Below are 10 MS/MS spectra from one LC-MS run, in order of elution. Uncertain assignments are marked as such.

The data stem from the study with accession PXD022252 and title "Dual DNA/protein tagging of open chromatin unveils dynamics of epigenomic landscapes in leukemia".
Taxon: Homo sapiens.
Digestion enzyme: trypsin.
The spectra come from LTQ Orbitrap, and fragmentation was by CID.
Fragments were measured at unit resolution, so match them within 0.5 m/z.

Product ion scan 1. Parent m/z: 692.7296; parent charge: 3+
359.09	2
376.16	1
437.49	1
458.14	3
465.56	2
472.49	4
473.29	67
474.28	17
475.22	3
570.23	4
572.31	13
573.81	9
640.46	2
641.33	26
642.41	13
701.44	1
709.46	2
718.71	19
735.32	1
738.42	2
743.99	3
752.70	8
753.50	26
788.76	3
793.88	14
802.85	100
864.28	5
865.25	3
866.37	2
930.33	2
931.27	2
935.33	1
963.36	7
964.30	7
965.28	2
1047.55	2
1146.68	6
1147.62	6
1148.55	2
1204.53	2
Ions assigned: 473.29 is y2, 474.28 is y2 isotope, 570.23 is b3, 572.31 is y3, 573.81 is b9^2, 641.33 is b4, 642.41 is b4 isotope, 718.71 is y12^2, 738.42 is b5, 743.99 is b13-H2O^2, 752.70 is b13^2, 793.88 is b14-H2O^2 or b14-NH3^2, 802.85 is b14^2, 1047.55 is b8, 1146.68 is b9
ID: (+229.16)-VLQAPPPDVGN(+0.98)GEVPK(+229.16)
Confidence: highly likely
Not ruled out: nothing close

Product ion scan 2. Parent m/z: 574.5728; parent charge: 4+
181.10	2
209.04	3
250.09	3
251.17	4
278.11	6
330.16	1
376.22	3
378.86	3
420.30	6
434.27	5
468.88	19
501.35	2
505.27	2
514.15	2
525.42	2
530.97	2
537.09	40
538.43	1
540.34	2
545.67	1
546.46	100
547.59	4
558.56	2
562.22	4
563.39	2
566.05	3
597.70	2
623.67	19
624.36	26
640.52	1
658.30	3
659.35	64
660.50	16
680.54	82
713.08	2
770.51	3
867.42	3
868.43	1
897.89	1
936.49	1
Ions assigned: 251.17 is b2^2, 376.22 is y1, 378.86 is y5^2, 420.30 is y6^2, 434.27 is b6^2, 468.88 is y7^2, 501.35 is b2, 505.27 is y2, 525.42 is y8^2, 562.22 is y3, 563.39 is y3 isotope, 623.67 is b9^2, 659.35 is y4, 660.50 is y4 isotope, 680.54 is b10^2, 770.51 is b12^2, 936.49 is y7
ID: (+229.16)-RDPGVITYDLPT(-18.01)PPGEK(+229.16)
Confidence: highly likely
Not ruled out: nothing close

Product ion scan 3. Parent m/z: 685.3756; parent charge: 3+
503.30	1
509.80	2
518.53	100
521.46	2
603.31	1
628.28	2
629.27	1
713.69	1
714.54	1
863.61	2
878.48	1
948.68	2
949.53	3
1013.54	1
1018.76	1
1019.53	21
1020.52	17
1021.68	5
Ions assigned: 518.53 is y7^2, 628.28 is b4, 1019.53 is b7, 1020.52 is b7 isotope
ID: (+229.16)-VAVEYLDPSPEVQK(+229.16) plus a sodium ion in place of a proton (+21.982 Da), site not determined
Confidence: about even
Not ruled out: nothing close

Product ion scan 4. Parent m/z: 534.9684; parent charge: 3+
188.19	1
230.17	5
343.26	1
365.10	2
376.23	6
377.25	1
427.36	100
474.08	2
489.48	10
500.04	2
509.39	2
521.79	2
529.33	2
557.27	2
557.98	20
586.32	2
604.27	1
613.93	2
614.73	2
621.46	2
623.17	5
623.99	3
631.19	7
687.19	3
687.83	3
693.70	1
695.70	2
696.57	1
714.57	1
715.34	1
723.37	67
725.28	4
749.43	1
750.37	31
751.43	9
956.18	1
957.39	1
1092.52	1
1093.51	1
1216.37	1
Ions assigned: 376.23 is y1, 377.25 is y1 isotope, 427.36 is y5^2, 489.48 is y2 or b6^2, 529.33 is precursor-H2O^3, 557.98 is b7^2, 631.19 is y8^2, 750.37 is b4, 751.43 is b4 isotope
ID: (+229.16)-IMFEVQDLK(+229.16) plus a sodium ion in place of a proton (+21.982 Da), site not determined
Confidence: highly likely
Not ruled out: nothing close

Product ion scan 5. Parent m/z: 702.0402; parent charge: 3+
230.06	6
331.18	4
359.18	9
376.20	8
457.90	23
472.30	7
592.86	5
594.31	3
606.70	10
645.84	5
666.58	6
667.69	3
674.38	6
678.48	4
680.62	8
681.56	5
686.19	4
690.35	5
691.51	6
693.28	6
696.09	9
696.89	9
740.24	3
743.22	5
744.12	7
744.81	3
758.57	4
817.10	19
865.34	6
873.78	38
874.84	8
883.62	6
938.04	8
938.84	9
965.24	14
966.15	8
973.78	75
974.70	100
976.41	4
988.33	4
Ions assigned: 331.18 is a1, 359.18 is b1, 376.20 is y1, 472.30 is b2, 606.70 is b8^2, 674.38 is y5, 680.62 is b9^2, 696.09 is precursor-H2O^3, 817.10 is y13^2, 873.78 is y14^2
ID: (+229.16)-ELFSNLQEFAGPSGK(+229.16) plus a sodium ion in place of a proton (+21.982 Da), site not determined
Confidence: less likely
Not ruled out: nothing close

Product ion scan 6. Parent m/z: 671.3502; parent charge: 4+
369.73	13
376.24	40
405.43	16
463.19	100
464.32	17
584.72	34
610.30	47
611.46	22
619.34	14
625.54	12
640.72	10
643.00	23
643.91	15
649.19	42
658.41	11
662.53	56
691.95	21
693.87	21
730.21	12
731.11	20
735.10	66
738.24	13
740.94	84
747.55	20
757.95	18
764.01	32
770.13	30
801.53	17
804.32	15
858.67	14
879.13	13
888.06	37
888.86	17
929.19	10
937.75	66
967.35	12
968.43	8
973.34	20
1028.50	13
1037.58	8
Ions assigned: 369.73 is y4^2, 376.24 is y1, 405.43 is y5^2, 463.19 is y2, 464.32 is y2 isotope, 610.30 is y3, 611.46 is y3 isotope, 649.19 is b10^2, 693.87 is y10^2, 730.21 is b11^2, 738.24 is y4, 747.55 is b5, 757.95 is y11^2, 801.53 is y12^2, 804.32 is b6, 858.67 is y13^2, 879.13 is b14-H2O^2, 888.06 is b14^2, 937.75 is b15^2, 967.35 is b7, 973.34 is b16^2
ID: (+229.16)-LGLAYGYNSQYDEAVAQFSK(+229.16)
Confidence: almost certain
Not ruled out: nothing close

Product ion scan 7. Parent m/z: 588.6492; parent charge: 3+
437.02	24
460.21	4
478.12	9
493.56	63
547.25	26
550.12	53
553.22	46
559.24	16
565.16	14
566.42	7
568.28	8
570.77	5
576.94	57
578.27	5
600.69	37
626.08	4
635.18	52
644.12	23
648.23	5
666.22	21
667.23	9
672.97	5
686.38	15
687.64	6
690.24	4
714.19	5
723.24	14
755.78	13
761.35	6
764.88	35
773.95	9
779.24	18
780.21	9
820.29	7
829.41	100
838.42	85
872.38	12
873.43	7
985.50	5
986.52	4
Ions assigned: 460.21 is y5-H2O, 478.12 is y5, 547.25 is y6-H2O, 550.12 is b7^2, 565.16 is y6, 600.69 is b8^2, 644.12 is b9^2, 648.23 is y7-H2O, 666.22 is y7, 667.23 is y7 isotope, 686.38 is b4, 723.24 is b11^2, 761.35 is y8-H2O, 779.24 is y8, 780.21 is y8 isotope, 838.42 is b13^2, 872.38 is b5, 873.43 is b5 isotope, 985.50 is b6, 986.52 is b6 isotope
ID: (+229.16)-INTQWLLTSGTTEA
Confidence: highly likely
Not ruled out: nothing close

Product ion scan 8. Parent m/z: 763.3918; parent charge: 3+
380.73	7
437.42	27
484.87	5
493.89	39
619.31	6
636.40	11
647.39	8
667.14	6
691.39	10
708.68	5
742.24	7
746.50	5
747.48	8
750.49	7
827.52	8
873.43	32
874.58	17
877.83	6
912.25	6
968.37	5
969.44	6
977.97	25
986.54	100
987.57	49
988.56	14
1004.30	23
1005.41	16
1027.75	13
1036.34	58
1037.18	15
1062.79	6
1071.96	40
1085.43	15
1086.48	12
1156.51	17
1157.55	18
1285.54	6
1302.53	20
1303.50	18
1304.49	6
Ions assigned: 437.42 is b6^2, 493.89 is b7^2 or y10-H2O^2, 636.40 is y6, 647.39 is b4, 691.39 is b11^2, 742.24 is b5-H2O, 873.43 is b6, 874.58 is b6 isotope, 969.44 is b7-NH3, 977.97 is b17-H2O^2 or b17-NH3^2, 986.54 is b7 or b17^2, 1004.30 is y10, 1005.41 is y10 isotope, 1036.34 is b18^2, 1062.79 is b19-H2O^2, 1071.96 is b19^2, 1285.54 is y13-NH3, 1302.53 is y13, 1303.50 is y13 isotope
ID: (+229.16)-DSNTILLPSNPGDVTSMVAQ
Confidence: highly likely
Not ruled out: nothing close

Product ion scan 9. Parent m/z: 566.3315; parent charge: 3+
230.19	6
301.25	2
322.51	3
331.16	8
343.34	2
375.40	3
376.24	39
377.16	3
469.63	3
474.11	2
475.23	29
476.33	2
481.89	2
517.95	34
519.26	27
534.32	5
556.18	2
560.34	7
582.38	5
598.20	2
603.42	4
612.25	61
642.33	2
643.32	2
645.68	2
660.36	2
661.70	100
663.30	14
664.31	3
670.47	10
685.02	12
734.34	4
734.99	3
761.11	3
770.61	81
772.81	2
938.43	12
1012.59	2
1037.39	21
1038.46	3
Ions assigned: no assignments
ID: unidentified

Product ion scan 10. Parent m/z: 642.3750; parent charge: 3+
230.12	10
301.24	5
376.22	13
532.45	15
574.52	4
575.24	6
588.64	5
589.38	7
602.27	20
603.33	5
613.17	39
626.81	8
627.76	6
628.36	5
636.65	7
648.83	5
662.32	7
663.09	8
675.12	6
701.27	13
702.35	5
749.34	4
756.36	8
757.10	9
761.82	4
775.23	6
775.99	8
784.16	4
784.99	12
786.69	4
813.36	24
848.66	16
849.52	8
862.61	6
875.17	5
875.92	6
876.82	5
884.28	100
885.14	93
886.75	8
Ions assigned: no assignments
ID: no peptide assigned